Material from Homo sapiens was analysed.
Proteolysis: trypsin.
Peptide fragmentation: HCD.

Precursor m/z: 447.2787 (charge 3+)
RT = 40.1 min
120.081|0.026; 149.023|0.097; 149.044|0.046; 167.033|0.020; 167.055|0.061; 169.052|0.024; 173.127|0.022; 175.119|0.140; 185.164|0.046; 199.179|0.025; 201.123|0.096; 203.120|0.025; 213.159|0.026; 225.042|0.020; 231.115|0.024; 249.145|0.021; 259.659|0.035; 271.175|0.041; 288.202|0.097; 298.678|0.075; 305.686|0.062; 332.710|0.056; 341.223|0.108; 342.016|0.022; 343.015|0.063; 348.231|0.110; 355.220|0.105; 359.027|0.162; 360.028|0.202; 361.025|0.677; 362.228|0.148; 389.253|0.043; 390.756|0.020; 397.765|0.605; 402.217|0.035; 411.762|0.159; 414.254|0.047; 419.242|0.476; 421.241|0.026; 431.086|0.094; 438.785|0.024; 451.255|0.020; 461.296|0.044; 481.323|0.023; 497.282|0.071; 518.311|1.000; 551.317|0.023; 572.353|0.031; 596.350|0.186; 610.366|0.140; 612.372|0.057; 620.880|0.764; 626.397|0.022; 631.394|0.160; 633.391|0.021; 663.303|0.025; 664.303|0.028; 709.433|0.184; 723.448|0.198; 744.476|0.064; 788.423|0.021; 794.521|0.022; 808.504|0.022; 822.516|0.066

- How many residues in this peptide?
  Residues: 11.

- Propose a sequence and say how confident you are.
  * VPRKDLIVMLR [almost certain, 99%]

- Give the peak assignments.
  y1+ at 175.12, y2+ at 288.20, y3+ at 419.24, y4+ at 518.31, y4++ at 259.66, y5+ at 631.39, y6+ at 744.48, y9++ at 572.35, y10++ at 620.88, y10+++ at 414.25, b4+ at 481.32, b5+ at 596.35, b5++ at 298.68, b6+ at 709.43, b6++ at 355.22, b7+ at 822.52, b7++ at 411.76, b8++ at 461.30, y2-NH3+ at 271.18, y3-NH3+ at 402.22, y10-NH3++ at 612.37, a7+ at 794.52, internal-IV-CO at 185.16, internal-VM-CO at 203.12, internal-IV at 213.16, internal-VM at 231.12, internal-PRKD at 497.28, internal-PRKDL at 610.37, internal-PRKDLI at 723.45